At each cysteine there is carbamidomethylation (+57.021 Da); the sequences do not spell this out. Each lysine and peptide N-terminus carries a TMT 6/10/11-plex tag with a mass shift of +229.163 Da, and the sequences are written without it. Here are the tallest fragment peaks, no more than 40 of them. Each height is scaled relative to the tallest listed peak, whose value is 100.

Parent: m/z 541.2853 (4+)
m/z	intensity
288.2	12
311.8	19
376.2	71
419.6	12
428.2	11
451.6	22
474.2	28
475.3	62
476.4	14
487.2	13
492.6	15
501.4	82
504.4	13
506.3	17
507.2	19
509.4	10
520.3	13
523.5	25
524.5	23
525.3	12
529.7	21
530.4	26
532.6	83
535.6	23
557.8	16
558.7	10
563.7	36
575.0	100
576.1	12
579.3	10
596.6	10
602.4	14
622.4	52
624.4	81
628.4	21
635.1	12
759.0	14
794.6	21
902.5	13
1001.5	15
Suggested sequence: IQHGSGFGIEFNATDALR
Probability correct: 0.90
Modified residues: only the fixed ones
Calculated monoisotopic mass: 2161.1119 Da
Precursor mass error: +0.1 ppm
Bonds covered: 6 of 17
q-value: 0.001
From protein: TIP41-like protein (TIPRL, O75663)
Position in protein: 57-74
Observed mass: 2161.112 Da
Residues whose order the peaks leave open: I1-I9, E10-N12, L17-R18
Fragment ions: 288.2 [y2] | 474.2 [y4] | 563.7 [b9(2+)] | 759.0 [b12(2+)] | 794.6 [b13(2+)] | 902.5 [b15(2+)] | 575.0 [y10(2+) or y5] | 628.4 [b10(2+) or y6-H2O]

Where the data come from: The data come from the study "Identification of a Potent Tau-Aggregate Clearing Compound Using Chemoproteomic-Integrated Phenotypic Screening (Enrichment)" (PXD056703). The biological material was derived from Homo sapiens. The sample: strain: SH-SY5Y; material: cell lysate; extract: streptavidin enrichment of probe-labelled proteins. Protease for the digest: trypsin. Measured on Orbitrap Fusion Lumos (CID). Fragment masses are of low resolution, good to about 0.5 m/z.